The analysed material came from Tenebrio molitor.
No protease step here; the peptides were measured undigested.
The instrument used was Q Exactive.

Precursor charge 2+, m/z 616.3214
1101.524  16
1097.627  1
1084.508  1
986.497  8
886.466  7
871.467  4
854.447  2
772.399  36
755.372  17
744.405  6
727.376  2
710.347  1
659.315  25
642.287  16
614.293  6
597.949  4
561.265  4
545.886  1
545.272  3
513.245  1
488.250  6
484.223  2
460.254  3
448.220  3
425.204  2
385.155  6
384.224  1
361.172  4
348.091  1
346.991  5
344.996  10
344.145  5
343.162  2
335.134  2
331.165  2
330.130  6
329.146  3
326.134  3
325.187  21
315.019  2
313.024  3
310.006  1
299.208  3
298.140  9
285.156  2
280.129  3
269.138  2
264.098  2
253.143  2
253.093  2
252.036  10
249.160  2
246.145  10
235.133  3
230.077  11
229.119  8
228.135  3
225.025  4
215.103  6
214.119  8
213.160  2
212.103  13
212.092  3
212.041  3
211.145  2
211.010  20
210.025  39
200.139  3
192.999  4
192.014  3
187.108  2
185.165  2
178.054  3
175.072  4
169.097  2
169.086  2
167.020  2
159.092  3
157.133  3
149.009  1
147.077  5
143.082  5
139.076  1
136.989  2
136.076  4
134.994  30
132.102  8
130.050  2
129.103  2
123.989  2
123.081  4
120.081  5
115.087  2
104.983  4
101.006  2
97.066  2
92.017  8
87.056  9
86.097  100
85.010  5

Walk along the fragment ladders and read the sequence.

The precursor at m/z 616.3214 with charge 2+ has a neutral mass of 1230.628 Da.

The y ions, taken from the C-terminus, build up from water plus a proton (19.018):
y1 132.102: +113.084 = L/I
y2 246.145: +114.043 = N
y3 361.172: +115.027 = D
Subtracting the last y ion from MH+: 870.46 = a gap, not read here

b ladder as read from the N-terminus, with a proton (1.007) as the base:
b2 212.103: +211.096 = tentatively N + P, order unknown
b3 325.187: +113.084 = L/I
b4 488.250: +163.063 = Y
b5 545.272: +57.022 = G
b6 659.315: +114.043 = N
b7 772.399: +113.084 = L/I
b8 871.467: +99.068 = V
b9 986.497: +115.030 = D
Delta (MH+ - H2O - last b): 227.13 = tentatively A + R, or L/I + N, or Q + V, order unknown

From these steps alone: [gap 211.096]LYGNLVDNL. Each L may be isoleucine.

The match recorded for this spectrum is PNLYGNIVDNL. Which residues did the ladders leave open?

211.096: PN, 211.096 by calculation
The peptide's calculated mass is 1230.624 Da.

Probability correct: 0.99
Peak assignments: 86.097 [L/I immonium]; 87.056 [N immonium]; 132.102 [y1]; 136.076 [Y immonium]; 185.165 [int(IV-CO)]; 187.108 [int(VD-CO)]; 212.103 [b2]; 213.160 [int(IV)]; 215.103 [int(VD)]; 228.135 [y2-H2O]; 229.119 [y2-NH3]; 230.077 [int(DN)]; 246.145 [y2]; 285.156 [int(GNI)]; 325.187 [b3]; 329.146 [int(VDN)]; 335.134 [int(YGN)]; 343.162 [y3-H2O]; 344.145 [y3-NH3]; 361.172 [y3]; 384.224 [int(GNIV)]; 448.220 [int(NLYG)]; 460.254 [a4]; 488.250 [b4]; 545.272 [b5]; 642.287 [b6-NH3]; 659.315 [b6]; 744.405 [a7]; 755.372 [b7-NH3]; 772.399 [b7]; 854.447 [b8-NH3]; 871.467 [b8]; 986.497 [b9]